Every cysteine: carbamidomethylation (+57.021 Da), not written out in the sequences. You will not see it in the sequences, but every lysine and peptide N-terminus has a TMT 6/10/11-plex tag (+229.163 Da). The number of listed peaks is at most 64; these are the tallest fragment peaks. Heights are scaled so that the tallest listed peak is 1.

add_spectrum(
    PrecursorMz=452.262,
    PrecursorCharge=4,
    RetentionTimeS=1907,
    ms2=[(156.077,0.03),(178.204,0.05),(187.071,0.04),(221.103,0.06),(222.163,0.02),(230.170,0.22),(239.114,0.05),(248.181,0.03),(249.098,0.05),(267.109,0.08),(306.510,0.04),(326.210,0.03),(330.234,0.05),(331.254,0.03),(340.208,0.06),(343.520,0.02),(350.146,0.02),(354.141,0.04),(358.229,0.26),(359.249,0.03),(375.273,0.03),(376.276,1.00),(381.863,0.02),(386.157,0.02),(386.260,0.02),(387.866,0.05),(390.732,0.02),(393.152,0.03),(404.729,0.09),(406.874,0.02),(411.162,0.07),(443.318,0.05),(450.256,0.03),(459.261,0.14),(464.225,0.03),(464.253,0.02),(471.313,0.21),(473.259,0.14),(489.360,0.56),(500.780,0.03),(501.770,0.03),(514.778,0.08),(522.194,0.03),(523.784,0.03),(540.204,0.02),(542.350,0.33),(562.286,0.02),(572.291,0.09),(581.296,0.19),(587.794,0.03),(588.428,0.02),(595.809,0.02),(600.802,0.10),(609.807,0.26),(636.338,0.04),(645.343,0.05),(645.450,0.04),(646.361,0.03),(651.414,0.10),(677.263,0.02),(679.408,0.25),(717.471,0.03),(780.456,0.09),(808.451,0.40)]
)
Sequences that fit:
#1 QIAHEHTDGVIK 0.99
Chemical formula: C74[13C]8H134N20[15N]2O23
Theoretical neutral mass: 1805.0201 Da
Bonds covered: 11 of 11
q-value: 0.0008
Source protein: Cytochrome P450 4A14 (Cyp4a14, O35728)
Residues: 254-265
Assigned peaks:
- int(HT-H2O), 221.103
- whole tag, 230.170
- int(HT), 239.114
- int(HE-H2O), 249.098
- int(HE), 267.109
- a1, 330.234
- b4++, 340.208
- int(HTD), 354.141
- b1, 358.229
- y1-NH3, 359.249
- y1, 376.276
- b8+++, 387.866
- b5++, 404.729
- b9+++, 406.874
- int(HTDG), 411.162
- a2, 443.318
- b6-H2O++, 464.253
- b2, 471.313
- b6++, 473.259
- y2, 489.360
- b7-H2O++, 514.778
- b7++, 523.784
- b3, 542.350
- b8-H2O++, 572.291
- b8++, 581.296
- y3, 588.428
- b9-H2O++, 600.802
- b9++, 609.807
- y4, 645.450
- a4, 651.414
- b4, 679.408
- a5, 780.456
- b5, 808.451

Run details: The sample material stems from Mus musculus. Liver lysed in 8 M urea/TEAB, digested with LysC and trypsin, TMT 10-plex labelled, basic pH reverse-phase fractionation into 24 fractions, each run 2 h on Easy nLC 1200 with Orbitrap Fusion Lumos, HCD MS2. Recorded for this sample: run type: fraction series; material: liver; genotype: Hlcs floxed; time: 24 h fasted; tmt mix: eGFP-injected control and iCre-injected Hlcs liver knockout; fraction: 14. The peptides result from digestion with trypsin. Instrument = Orbitrap Fusion Lumos; fragmentation = HCD.